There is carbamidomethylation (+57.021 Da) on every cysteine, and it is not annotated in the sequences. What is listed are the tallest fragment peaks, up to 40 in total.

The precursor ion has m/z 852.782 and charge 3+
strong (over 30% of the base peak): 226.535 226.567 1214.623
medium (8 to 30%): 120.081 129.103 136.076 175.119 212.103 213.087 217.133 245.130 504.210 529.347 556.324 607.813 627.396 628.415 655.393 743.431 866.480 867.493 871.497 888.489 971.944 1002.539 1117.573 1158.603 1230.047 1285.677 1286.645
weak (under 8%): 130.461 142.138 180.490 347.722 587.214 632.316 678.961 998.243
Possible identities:
1. AKGWIVPNYELAPDMQDVQILR (secure)
Modifications: none
Theoretical neutral mass: 2555.3206 Da
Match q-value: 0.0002
From protein: Glutamate decarboxylase (FOMPIDRAFT_1056929, S8ESI2)
Residues: 446-467
Fragment annotation: 175.119 [y1 +R]; 529.347 [y4 +QIL]; 628.415 [y5 +V]; 871.497 [y7 +QD]; 1002.539 [y8 +M]; 1117.573 [y9 +D]; 1214.623 [y10 +P]; 607.813 [y10++]; 556.324 [b5]; 655.393 [b6 +V]; 866.480 [b8 +PN]; 1158.603 [b10 +YE]; 627.396 [a6]; 212.103 [internal PN]; 213.087 [internal PD]; 504.210 [internal PNYE]; 587.214 [internal PDMQD]; 136.076 [Y immonium]

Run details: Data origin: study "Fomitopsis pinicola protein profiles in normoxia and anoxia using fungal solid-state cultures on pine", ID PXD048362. The origin of the sample is Fomitopsis pinicola. Digest: trypsin. Instrument | Orbitrap Exploris 480.